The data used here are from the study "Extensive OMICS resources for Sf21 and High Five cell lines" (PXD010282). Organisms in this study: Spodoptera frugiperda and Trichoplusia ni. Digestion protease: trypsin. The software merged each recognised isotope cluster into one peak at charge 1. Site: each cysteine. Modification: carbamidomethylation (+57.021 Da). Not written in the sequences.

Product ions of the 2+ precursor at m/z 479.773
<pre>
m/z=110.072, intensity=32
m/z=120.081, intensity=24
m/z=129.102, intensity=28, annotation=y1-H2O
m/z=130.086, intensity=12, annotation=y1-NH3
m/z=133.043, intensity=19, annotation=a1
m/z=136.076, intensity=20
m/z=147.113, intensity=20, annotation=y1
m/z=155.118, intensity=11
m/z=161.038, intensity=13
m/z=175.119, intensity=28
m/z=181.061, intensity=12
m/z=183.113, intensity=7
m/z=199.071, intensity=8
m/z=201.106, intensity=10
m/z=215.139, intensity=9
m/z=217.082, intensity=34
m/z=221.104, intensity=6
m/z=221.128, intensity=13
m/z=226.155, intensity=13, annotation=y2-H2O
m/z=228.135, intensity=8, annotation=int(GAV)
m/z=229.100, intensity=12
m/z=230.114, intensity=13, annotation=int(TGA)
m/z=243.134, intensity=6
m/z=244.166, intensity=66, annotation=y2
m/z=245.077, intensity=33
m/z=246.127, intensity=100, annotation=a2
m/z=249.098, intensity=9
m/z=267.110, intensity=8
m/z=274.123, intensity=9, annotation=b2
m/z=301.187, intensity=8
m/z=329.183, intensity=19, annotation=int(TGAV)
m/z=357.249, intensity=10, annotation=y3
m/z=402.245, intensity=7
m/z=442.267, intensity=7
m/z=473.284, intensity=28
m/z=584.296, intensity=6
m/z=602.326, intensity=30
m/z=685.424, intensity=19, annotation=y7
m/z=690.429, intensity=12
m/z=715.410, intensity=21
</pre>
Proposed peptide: CITGAVLPK
Match confidence: very strong, 98%
Monoisotopic mass: 957.5317 Da | Matched intensity: 45% | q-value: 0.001 | Precursor neutral mass: 957.531 Da | Order taken from the database: C1-I2, T3-V6